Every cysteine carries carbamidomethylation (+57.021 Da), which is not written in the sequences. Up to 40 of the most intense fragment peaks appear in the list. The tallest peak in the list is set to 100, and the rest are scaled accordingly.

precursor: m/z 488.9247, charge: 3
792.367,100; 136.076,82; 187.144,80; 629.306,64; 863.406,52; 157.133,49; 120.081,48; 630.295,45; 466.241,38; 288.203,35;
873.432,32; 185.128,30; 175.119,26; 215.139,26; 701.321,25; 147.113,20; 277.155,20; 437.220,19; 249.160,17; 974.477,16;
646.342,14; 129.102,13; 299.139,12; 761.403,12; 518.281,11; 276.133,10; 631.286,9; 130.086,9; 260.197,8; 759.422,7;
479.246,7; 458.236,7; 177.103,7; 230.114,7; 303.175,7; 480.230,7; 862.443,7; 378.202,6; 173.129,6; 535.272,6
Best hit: TLYLTPEQEKDK (0.90)
Modified residues: none; Monoisotopic mass: 1463.7508 Da; Mass error: +1.0 ppm; Matched intensity: 30%; Bond coverage: 5 of 11; Observed mass: 1463.752 Da; Order not fixed by the main ion series: T1-L2, P6-D11
Peaks accounted for:
- 136.076: imm(Y)
- 187.144: a2
- 873.432: y7
- 215.139: b2
- 147.113: y1
- 437.220: y7++
- 974.477: y8
- 129.102: y1-H2O
- 130.086: y1-NH3
- 378.202: b3
Further peaks fit a co-eluting peptide: LAYYYQR [z=2] - y1 175.119, b2 185.128, y2 303.175, y3 466.241, y4 629.306, y5 792.367, y6 863.406

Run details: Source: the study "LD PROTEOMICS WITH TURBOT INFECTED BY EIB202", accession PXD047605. The analysed material came from Scophthalmus maximus. Sample conditions: material: liver lipid droplets; time: 48 hours post-injection; treatment: PBS injection (control). Proteolysis was carried out with trypsin. Fragmentation: HCD; instrument: Q Exactive HF.